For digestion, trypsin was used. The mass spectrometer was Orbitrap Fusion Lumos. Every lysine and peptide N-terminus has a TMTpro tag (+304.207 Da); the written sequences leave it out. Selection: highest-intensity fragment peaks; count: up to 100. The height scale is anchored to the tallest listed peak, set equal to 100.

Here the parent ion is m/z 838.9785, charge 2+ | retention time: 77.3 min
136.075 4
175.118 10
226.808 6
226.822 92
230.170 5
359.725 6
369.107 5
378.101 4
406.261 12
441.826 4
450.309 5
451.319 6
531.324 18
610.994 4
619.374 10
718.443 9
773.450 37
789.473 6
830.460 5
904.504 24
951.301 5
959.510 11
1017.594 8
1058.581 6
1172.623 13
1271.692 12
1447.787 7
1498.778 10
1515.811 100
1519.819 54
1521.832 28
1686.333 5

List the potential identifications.
TVNVADIESVVAR (99%)

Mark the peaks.
y1+ at 175.118, y5+ at 531.324, y7+ at 773.450, y9+ at 959.510, y10+ at 1058.581, y11+ at 1172.623, y12+ at 1271.692, b1+ at 406.261, b3+ at 619.374, b4+ at 718.443, b5+ at 789.473, b6+ at 904.504, b7+ at 1017.594, prec-NH3++ at 830.460

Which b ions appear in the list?
b1, b3, b4, b5, b6 and b7.